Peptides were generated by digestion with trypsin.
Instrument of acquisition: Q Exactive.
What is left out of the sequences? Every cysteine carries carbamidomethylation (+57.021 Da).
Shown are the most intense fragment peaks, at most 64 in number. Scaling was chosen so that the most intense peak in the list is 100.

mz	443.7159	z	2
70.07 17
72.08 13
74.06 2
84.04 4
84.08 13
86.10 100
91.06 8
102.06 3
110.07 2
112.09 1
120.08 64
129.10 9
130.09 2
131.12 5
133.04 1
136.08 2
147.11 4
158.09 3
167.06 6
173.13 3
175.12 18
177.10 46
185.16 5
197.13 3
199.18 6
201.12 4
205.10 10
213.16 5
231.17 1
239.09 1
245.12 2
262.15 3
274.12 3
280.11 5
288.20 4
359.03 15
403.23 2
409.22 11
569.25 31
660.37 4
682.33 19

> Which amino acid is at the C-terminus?
R, that is, arginine.

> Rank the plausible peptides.
GFLCFSR 0.99

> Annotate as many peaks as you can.
imm. L/I 86.10 | imm. R-NH3 112.09 | imm. F 120.08 | imm. C(cam) 133.04 | y1-NH3+ 158.09 | y1+ 175.12 | a2+ 177.10 | b2+ 205.10 | y2-NH3+ 245.12 | y2+ 262.15 | internal-LC 274.12 | y3+ 409.22 | y4+ 569.25 | y5+ 682.33

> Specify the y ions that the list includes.
y1, y2, y3, y4 and y5.

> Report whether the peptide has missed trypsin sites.
None were missed.

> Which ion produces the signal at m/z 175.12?
Assignment for m/z 175.12: y1+, i.e. the last residue (R), charge 1+.

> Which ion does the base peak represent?
Peak m/z 86.10 -> imm. L/I: the immonium ion of leucine or isoleucine.